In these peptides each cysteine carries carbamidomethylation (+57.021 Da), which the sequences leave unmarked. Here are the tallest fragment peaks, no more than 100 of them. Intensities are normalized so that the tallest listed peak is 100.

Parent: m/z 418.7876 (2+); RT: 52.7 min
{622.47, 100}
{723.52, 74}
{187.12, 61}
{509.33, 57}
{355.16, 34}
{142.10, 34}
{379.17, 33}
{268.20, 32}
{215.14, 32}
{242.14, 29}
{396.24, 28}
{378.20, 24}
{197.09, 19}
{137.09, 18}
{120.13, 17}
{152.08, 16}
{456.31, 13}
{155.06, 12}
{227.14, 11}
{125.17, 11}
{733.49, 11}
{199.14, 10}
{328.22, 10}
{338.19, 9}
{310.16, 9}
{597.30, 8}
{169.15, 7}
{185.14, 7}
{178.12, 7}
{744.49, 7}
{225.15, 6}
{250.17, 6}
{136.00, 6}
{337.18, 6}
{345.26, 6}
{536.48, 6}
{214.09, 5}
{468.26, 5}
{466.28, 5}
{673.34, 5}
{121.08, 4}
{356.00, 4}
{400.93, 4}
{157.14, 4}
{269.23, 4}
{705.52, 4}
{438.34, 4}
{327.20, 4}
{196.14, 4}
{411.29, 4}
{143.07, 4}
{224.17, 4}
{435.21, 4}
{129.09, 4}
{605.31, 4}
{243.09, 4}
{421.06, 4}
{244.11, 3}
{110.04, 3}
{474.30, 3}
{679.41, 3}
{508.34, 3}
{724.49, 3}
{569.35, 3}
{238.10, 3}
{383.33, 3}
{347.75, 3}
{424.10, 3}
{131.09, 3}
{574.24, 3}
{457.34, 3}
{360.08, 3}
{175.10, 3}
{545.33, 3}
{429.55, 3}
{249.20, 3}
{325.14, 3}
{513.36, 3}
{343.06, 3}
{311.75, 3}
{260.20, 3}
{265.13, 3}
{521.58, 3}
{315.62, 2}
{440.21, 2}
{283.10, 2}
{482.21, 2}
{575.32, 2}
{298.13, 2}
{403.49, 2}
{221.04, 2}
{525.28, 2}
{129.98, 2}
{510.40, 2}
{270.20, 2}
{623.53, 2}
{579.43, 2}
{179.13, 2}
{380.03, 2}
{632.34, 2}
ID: LTLLQLK(+8.01) 99%
Modifications: a heavy SILAC label on K7
Molecular formula: C33[13C]6H73N7[15N]2O10
Calculated mass: 835.5622 Da
Precursor error: -1.9 ppm
Share of listed intensity explained: 51%
Source protein: Putative phospholipase B-like 2 (PLBD2, Q8NHP8)
Location: 184-190
Taxon: Homo sapiens
Measured neutral mass: 835.561 Da
Residues whose order the peaks leave open: none
Peaks accounted for: y1-H2O+ (137.09), y1+ (155.06), a2+ (187.12), b2-H2O+ (197.09), b2+ (215.14), y2-H2O+ (250.17), y2+ (268.20), b3-H2O+ (310.16), b3+ (328.22), y3-H2O+ (378.20), y3+ (396.24), y4+ (509.33), y4+ 13C (510.40), b5+ (569.35), y5+ (622.47), y5+ 13C (623.53), y6-H2O+ (705.52), y6+ (723.52), y6+ 13C (724.49)

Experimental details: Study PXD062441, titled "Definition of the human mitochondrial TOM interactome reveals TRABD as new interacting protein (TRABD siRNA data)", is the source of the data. Origin (species): Homo sapiens. The sample: strain: HEK293 Flp-In T-REx; material: whole cell lysate; medium: SILAC DMEM high glucose with 10% dialyzed FBS; time: 72 h after siRNA transfection; silac mix: TRABD siRNA versus non-targeting siRNA. Proteins were cut into peptides with trypsin. The instrument in this experiment was Orbitrap Ascend; ions were fragmented by HCD. The fragment scans are low resolution (about ±0.5 m/z).